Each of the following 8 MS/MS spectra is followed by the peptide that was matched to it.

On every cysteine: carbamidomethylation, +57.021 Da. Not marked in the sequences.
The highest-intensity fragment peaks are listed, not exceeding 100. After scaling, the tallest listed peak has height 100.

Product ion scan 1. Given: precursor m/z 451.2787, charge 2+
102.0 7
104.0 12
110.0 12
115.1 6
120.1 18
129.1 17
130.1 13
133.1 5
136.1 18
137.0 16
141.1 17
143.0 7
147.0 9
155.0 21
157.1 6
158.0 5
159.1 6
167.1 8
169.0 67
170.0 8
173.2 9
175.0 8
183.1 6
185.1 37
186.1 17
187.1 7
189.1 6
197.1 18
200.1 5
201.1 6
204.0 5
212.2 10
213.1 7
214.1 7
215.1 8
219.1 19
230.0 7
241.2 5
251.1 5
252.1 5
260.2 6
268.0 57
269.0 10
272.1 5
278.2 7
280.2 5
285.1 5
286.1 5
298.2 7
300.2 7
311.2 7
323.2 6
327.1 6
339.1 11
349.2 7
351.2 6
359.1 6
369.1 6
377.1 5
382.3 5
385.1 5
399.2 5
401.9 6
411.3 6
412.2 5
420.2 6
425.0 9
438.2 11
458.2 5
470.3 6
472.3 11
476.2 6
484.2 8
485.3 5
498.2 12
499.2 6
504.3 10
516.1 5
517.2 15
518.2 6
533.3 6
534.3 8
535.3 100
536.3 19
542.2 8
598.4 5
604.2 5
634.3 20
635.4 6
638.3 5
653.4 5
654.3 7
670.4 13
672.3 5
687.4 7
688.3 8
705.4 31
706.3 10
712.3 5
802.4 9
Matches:
#1 VPAVPPGVR[Label:13C(6)15N(4)], confident, 99%
Chemical formula: C35[13C]6H70N8[15N]4O10 | Calculated monoisotopic mass: 900.5421 Da
Fragment assignments:
ion	m/z
y5	535.3
a2	169.0
b3	268.0
y1	185.1
y7	705.4
y6	634.3
y5 13C	536.3
b2	197.1
y4	438.2
y7 13C	706.3
y8	802.4
y1-18	167.1
b4-18	349.2
y3-18	323.2
y6 13C	635.4

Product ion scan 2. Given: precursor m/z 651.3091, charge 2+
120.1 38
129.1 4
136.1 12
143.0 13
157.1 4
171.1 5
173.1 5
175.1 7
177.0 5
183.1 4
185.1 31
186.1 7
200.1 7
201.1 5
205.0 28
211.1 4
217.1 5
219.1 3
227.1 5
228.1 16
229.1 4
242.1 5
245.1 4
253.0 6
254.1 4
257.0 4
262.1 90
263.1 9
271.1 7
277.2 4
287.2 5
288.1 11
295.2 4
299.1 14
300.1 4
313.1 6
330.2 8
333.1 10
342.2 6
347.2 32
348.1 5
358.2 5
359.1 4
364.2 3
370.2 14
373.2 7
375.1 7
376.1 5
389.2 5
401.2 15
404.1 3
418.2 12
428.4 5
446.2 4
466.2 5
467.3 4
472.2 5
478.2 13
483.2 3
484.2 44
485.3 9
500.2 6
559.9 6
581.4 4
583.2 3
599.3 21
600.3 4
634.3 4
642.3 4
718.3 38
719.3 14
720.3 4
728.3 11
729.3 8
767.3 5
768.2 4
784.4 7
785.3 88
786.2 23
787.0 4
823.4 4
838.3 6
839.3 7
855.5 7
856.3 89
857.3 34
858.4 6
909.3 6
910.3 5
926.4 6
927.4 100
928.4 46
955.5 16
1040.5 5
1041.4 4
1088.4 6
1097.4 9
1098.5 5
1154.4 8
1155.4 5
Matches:
#1 FGGLAAGEDNGQR[Label:13C(6)15N(4)], confident, 99%
Chemical formula: C47[13C]6H82N14[15N]4O20 | Calculated monoisotopic mass: 1300.6035 Da
Fragment assignments:
ion	m/z
y9	927.4
b3	262.1
y8	856.3
y7	785.3
y9 13C	928.4
y4	484.2
y8 13C	857.3
a4	347.2
y1	185.1
b2	205.0
y7 13C	786.2
y5	599.3
y3	370.2
a5	418.2
y6	728.3
y11	1097.4
y4 13C	485.3
y12	1154.4
y8-17	839.3
b4	375.1
y2	313.1
y8-18	838.3
y9-18	909.3
y12 13C	1155.4
y11 13C	1098.5
a2	177.0
y10	1040.5
y7-18	767.3
y4-18	466.2
b5	446.2
y5 13C	600.3
y10 13C	1041.4
y2-18	295.2

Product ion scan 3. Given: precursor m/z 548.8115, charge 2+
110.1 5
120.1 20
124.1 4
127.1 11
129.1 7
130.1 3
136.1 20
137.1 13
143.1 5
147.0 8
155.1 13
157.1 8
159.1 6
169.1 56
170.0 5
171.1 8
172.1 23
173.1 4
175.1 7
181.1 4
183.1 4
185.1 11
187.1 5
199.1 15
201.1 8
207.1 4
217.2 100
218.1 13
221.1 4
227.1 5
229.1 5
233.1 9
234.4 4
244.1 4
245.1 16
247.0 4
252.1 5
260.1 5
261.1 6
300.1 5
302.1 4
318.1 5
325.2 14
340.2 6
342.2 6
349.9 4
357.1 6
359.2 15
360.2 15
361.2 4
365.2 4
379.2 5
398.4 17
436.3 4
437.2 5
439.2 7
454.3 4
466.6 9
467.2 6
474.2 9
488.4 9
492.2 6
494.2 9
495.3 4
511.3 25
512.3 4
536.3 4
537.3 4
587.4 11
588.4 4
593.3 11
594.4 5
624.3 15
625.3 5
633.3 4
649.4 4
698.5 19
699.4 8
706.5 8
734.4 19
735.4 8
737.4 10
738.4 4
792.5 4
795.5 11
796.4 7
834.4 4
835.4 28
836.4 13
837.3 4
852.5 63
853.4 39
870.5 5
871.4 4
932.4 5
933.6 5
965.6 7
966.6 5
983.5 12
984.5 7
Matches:
#1 LMDLLGEGLK[Label:13C(6)15N(2)], confident, 99%
Chemical formula: C42[13C]6H85N9[15N]2O15S | Calculated monoisotopic mass: 1095.6089 Da
Fragment assignments:
ion	m/z
a2	217.2
y8	852.5
y8 13C	853.4
y5	511.3
b2	245.1
y6	624.3
b3	360.2
y3	325.2
y1	155.1
y9	983.5
y7	737.4
y5-17	494.2
y9-18	965.6
y9 13C	984.5
b3-18	342.2
b2-18	227.1
y4-17	437.2
b3 13C	361.2
y4	454.3
y8-18	834.4
y4-18	436.3
y7 13C	738.4
y5-17 13C	495.3
y5 13C	512.3

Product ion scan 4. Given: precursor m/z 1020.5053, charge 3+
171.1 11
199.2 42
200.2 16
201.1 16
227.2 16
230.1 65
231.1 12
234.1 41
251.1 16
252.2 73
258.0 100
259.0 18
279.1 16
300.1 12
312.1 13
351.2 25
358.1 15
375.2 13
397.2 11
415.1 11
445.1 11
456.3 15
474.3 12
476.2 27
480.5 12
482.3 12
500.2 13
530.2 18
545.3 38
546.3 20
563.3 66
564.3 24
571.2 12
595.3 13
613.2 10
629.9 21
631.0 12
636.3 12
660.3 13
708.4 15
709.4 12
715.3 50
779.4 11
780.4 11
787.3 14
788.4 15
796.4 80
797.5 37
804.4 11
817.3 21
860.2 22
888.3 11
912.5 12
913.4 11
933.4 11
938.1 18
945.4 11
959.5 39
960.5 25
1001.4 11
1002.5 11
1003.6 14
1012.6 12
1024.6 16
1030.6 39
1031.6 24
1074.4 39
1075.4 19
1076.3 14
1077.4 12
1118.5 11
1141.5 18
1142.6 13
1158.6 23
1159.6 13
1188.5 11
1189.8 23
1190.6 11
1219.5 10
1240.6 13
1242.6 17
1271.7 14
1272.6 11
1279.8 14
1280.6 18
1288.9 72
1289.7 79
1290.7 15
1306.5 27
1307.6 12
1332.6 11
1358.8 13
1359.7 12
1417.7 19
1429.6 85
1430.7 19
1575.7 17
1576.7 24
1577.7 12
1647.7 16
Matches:
#1 ILPCPTSEDTADLAGCSLQAYPK[Label:13C(6)15N(2)]PDVPK[Label:13C(6)15N(2)], confident, 99%
Chemical formula: C120[13C]12H211N29[15N]4O45S2 | Calculated monoisotopic mass: 3058.4962 Da
Fragment assignments:
ion	m/z
y7	796.4
y2	252.2
y24^2	1288.9
y5	563.3
a2	199.2
y2-18	234.1
y9	1030.6
y8	959.5
y5-18	545.3
y7 13C	797.5
y3	351.2
y8 13C	960.5
y5 13C	564.3
y9 13C	1031.6
y22^2	1189.8
y10	1158.6
y10-17	1141.5
y17^2	938.1
y14	1575.7
b2	227.2
a4	456.3
y14^2	788.4
y11	1271.7
y10-17 13C	1142.6
y12	1358.8
y10 13C	1159.6
y12 13C	1359.7
y8^2	480.5
y11^2	636.3
y26^3	945.4
y11 13C	1272.6

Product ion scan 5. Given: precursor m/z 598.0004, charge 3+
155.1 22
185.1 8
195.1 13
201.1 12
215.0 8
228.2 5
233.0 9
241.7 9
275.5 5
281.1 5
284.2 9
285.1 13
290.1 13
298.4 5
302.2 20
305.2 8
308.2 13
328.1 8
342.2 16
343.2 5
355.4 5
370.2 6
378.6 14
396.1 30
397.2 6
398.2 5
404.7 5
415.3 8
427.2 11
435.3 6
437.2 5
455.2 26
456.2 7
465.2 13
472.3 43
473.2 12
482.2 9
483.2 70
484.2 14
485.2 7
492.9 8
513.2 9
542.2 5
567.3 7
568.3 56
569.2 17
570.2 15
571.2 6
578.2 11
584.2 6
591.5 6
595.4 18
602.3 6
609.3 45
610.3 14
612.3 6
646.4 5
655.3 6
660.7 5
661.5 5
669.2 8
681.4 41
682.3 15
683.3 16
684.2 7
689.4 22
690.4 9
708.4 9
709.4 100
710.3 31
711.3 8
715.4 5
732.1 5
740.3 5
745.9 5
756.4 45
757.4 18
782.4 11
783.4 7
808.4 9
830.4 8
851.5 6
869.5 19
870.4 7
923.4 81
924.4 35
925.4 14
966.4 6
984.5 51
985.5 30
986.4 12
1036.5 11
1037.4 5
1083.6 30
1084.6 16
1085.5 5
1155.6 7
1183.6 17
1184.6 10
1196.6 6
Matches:
#1 R[Label:13C(6)15N(4)]NDSIIVDIFHGLFK[Label:13C(6)15N(2)], confident, 99%
Chemical formula: C70[13C]12H128N16[15N]6O22 | Calculated monoisotopic mass: 1790.9798 Da
Fragment assignments:
ion	m/z
b6	709.4
b8	923.4
b4	483.2
a5	568.3
y8	984.5
y5	609.3
y6	756.4
y4	472.3
b8 13C	924.4
b6 13C	710.3
y9	1083.6
b3	396.1
y8 13C	985.5
y4-17 or a4	455.2
b12^2	689.4
y1	155.1
y2	302.2
y7	869.5
y6 13C	757.4
b10	1183.6
y9 13C	1084.6
y6^2	378.6
y5 13C	610.3
b4 13C	484.2
b4-18	465.2
y4 13C	473.2
b9	1036.5
b5-18	578.2
b10 13C	1184.6
b7	808.4
y3	415.3
y8^2	492.9
y5^2	305.2
y7 13C	870.4
y11^2	655.3
y10	1196.6
y7^2	435.3
b3 13C	397.2
b9 13C	1037.4
b7^2	404.7
b13^2	745.9
b11^2	660.7
b2	281.1

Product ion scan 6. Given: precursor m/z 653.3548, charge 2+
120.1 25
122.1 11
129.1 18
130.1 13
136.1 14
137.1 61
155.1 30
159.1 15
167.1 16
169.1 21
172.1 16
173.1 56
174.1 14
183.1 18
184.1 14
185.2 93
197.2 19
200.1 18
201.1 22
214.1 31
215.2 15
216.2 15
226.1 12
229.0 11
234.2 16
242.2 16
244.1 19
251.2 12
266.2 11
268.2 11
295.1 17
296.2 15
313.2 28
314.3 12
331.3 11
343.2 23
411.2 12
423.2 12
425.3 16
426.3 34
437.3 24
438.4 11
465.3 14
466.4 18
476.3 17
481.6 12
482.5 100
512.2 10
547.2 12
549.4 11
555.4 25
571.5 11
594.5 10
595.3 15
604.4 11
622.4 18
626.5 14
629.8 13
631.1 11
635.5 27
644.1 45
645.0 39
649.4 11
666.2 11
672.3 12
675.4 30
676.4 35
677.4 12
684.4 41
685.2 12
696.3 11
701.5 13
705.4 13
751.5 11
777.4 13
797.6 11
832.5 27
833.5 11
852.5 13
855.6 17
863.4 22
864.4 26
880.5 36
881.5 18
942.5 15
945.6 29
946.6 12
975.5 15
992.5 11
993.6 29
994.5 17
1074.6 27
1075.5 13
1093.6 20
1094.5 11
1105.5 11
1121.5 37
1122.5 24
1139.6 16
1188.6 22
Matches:
#1 VNELR[Label:13C(6)15N(4)]EELQR[Label:13C(6)15N(4)], confident, 99%
Chemical formula: C41[13C]12H92N10[15N]8O19 | Calculated monoisotopic mass: 1304.6952 Da
Fragment assignments:
ion	m/z
y7^2	482.5
y1	185.2
precursor-18^2	644.1
y5	684.4
b9	1121.5
b7	880.5
y3	426.3
b2	214.1
y7-18	945.6
b8	993.6
y2	313.2
y8-18	1074.6
y6-18	832.5
y4	555.4
b9 13C	1122.5
b3	343.2
b7-17	863.4
b2-17	197.2
b7 13C	881.5
b5	622.4
y2-18	295.1
b8 13C	994.5
y1-18	167.1
b8-18	975.5
y5 13C	685.2
b6	751.5

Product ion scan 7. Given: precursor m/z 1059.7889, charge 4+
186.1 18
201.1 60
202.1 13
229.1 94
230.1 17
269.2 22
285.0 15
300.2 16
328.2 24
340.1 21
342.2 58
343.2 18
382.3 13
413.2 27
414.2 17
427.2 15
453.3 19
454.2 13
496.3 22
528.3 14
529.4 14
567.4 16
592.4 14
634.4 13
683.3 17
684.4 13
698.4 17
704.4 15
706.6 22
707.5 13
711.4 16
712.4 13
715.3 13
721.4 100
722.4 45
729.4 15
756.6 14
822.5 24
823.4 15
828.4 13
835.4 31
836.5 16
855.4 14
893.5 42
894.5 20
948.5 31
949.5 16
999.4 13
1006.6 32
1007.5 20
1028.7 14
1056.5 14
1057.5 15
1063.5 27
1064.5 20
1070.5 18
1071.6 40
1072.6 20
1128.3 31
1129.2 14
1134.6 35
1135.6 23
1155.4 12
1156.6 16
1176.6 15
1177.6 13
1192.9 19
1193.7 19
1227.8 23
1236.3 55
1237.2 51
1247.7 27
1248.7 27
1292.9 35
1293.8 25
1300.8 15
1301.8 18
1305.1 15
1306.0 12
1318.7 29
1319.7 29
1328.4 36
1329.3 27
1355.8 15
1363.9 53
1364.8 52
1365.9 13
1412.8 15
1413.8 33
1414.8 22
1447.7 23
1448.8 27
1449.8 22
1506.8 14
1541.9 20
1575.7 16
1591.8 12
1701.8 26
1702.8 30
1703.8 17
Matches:
#1 DLIADSNPMVVANAVAALSEISESHPNSNLLDLNPQNINK[Label:13C(6)15N(2)], confident, 99%
Chemical formula: C174[13C]6H295N49[15N]2O64S | Calculated monoisotopic mass: 4235.1260 Da
Fragment assignments:
ion	m/z
y6	721.4
b2	229.1
a2	201.1
b3	342.2
y22^2	1236.3
y25^2	1363.9
y6 13C	722.4
y19^2	1071.6
y24^2	1328.4
y23^2	1292.9
y8	948.5
y20^2	1128.3
y7	835.4
y27^2	1448.8
y9	1063.5
b4	413.2
y15 or b33^2	1701.8
y4	496.3
y2	269.2
y9 13C	1064.5
y21^2	1192.9
y7 13C	836.5
b7-18	711.4
y8 13C	949.5
y6-17	704.4
b7	729.4
y10	1176.6
b10	1056.5
b5	528.3
y10 13C	1177.6
y3	382.3

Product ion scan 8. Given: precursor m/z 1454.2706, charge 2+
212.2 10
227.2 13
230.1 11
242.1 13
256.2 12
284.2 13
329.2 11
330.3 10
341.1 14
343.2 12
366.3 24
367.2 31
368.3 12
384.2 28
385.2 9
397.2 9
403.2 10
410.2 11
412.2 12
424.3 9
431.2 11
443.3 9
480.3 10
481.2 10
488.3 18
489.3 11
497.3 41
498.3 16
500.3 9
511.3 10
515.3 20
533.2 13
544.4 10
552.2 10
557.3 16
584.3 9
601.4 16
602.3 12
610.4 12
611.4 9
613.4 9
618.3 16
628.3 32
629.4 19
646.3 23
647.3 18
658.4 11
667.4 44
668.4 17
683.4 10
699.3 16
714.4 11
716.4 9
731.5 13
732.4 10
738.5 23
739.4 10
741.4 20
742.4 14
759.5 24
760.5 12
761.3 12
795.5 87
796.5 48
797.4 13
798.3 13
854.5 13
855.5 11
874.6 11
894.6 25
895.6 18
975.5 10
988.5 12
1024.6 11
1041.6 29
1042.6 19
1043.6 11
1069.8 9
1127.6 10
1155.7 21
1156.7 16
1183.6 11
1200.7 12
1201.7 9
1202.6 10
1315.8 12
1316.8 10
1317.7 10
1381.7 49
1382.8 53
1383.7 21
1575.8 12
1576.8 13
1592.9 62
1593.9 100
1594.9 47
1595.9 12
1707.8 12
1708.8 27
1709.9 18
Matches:
#1 LLGFGSALLDNVDPNPENFVGAGIIQTK[Label:13C(6)15N(2)], confident, 99%
Chemical formula: C125[13C]6H207N31[15N]2O41 | Calculated monoisotopic mass: 2906.5269 Da
Fragment assignments:
ion	m/z
y8	795.5
y15	1592.9
y13 13C	1382.8
y13	1381.7
y8 13C	796.5
y6	667.4
y4	497.3
b7-18	628.3
y3-17	367.2
y10	1041.6
y3	384.2
y9	894.6
y3-18	366.3
b8	759.5
b7	646.3
y7	738.5
y11	1155.7
b8-18	741.4
y10 13C	1042.6
b5	488.3
y9 13C	895.6
y6 13C	668.4
y4 13C	498.3
y11 13C	1156.7
b6-18	557.3
a7	618.3
y15-17 13C	1576.8
b2	227.2
a8	731.5
b9-18 or y16^2	854.5
b3	284.2
b8 13C	760.5
y5	610.4
b12	1200.7
b13	1315.8
y16	1707.8
y15-17	1575.8
y2 or a3	256.2
b4	431.2
y10-17	1024.6
b12-17	1183.6
a4	403.2
b13 13C	1316.8
y4-17	480.3
y7 13C	739.4
b12 13C	1201.7
y3 13C	385.2

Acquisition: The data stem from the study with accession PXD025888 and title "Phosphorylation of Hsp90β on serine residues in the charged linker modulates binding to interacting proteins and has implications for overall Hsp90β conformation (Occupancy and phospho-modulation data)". Taxon: Homo sapiens. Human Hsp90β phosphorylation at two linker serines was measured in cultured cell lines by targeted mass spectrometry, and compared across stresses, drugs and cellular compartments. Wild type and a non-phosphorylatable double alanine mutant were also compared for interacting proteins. Acquired on Orbitrap Fusion. Fragments were measured at unit resolution, so match them within 0.5 m/z.